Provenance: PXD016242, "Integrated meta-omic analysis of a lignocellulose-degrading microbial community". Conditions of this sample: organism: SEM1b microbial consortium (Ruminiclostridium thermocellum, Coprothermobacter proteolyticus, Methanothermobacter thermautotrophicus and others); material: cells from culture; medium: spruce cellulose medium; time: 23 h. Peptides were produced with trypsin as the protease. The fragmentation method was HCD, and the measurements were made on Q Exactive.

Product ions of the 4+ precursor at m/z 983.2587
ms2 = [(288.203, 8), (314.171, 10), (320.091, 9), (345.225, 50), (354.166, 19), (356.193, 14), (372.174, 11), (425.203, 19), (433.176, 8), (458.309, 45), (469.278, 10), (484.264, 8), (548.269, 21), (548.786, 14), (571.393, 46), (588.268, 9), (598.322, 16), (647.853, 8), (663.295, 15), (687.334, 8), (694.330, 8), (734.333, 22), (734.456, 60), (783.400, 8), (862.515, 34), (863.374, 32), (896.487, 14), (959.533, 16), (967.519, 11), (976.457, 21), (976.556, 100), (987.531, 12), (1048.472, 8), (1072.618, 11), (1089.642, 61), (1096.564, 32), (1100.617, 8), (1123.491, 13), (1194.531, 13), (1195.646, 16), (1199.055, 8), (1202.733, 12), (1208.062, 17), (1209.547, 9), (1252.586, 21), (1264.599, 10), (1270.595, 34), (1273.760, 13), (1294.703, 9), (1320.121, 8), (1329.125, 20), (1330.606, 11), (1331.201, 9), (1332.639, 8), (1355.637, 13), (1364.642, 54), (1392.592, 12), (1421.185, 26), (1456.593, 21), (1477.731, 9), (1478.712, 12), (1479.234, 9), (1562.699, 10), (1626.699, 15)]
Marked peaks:
288.203  y2 +VR(me)
345.225  y3 +G
458.309  y4 +L
571.393  y5 +I
734.456  y6 +Y
862.515  y7 +Q
976.556  y8 +N
1089.642  y9 +L
1202.733  y10 +I
1273.760  y11 +A
896.487  y15^2
372.174  b3 +ELE
1270.595  b11
1208.062  b21^2
1264.599  b22^2 +L
1329.125  b23^2 +E
1364.642  b24^2 +A
1421.185  b25^2 +I
1477.731  b26^2 +L
959.533  y8-NH3
1072.618  y9-NH3
354.166  b3-H2O
425.203  b4-H2O
588.268  b5-H2O
687.334  b6-H2O
1252.586  b11-H2O
1199.055  b21-H2O^2
1320.121  b23-H2O^2
1355.637  b24-H2O^2
314.171  internal LEA
356.193  internal LNQ
469.278  internal ILNQ
Leading candidate: ELEAYVLEHGEPEITSGRQEM(ox)LEAILNQYILGVR(me) 40%
Neutral mass: 3929.006 Da